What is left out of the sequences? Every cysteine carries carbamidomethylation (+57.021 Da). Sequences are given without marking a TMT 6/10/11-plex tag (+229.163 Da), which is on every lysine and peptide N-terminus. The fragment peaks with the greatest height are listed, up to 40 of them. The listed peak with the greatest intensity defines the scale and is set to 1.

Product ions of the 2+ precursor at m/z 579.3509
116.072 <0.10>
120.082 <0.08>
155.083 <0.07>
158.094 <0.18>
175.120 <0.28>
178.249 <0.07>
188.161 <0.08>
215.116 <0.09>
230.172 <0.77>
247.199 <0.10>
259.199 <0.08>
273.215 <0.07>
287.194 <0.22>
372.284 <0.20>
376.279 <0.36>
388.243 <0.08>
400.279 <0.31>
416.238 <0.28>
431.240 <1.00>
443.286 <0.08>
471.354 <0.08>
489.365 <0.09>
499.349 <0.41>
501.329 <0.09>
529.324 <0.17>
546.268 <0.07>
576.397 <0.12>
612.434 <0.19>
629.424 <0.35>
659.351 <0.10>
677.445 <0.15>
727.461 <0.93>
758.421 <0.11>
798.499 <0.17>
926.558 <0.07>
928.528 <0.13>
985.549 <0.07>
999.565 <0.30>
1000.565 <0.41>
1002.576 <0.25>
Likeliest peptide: GLVLDAQGR [99%]
Chemical formula: C47[13C]4H89N14[15N]O15
Calculated monoisotopic mass: 1156.6767 Da
Precursor mass error: +9.1 ppm
Matched intensity: 60%
Protein match: Valine--tRNA ligase (valS, B8FVG4)
Protein positions: 518-526
Taxon: Desulfitobacterium hafniense
Measured neutral mass: 1156.687 Da
Cleavage: one end was not made by the enzyme
Order taken from the database: none
Labelled peaks:
116.072 <0.10> (unknown)
120.082 <0.08> (unknown)
155.083 <0.07> (unknown)
158.094 <0.18> (y(1)-NH3)
175.120 <0.28> (y(1))
178.249 <0.07> (unknown)
188.161 <0.08> (unknown)
215.116 <0.09> (y(2)-NH3)
230.172 <0.77> (whole tag)
247.199 <0.10> (unknown)
259.199 <0.08> (a(1))
273.215 <0.07> (unknown)
287.194 <0.22> (b(1))
372.284 <0.20> (a(2))
376.279 <0.36> (unknown)
388.243 <0.08> (unknown)
400.279 <0.31> (b(2))
416.238 <0.28> (unknown)
431.240 <1.00> (y(4))
443.286 <0.08> (unknown)
471.354 <0.08> (a(3))
489.365 <0.09> (unknown)
499.349 <0.41> (b(3))
501.329 <0.09> (unknown)
529.324 <0.17> (unknown)
546.268 <0.07> (y(5))
576.397 <0.12> (unknown)
612.434 <0.19> (b(4))
629.424 <0.35> (unknown)
659.351 <0.10> (y(6))
677.445 <0.15> (unknown)
727.461 <0.93> (b(5))
758.421 <0.11> (y(7))
798.499 <0.17> (b(6))
926.558 <0.07> (b(7))
928.528 <0.13> (unknown)
985.549 <0.07> (unknown)
999.565 <0.30> (unknown)
1000.565 <0.41> (unknown)
1002.576 <0.25> (unknown)

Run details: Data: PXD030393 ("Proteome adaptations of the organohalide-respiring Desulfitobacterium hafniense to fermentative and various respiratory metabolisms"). Species of origin: Desulfitobacterium hafniense DCB-2. The sample: strain: DCB-2; material: cells; extract: OFF-Gel peptide fraction; fraction: 06. The sample was digested using trypsin. Instrument: Orbitrap Fusion Lumos, HCD.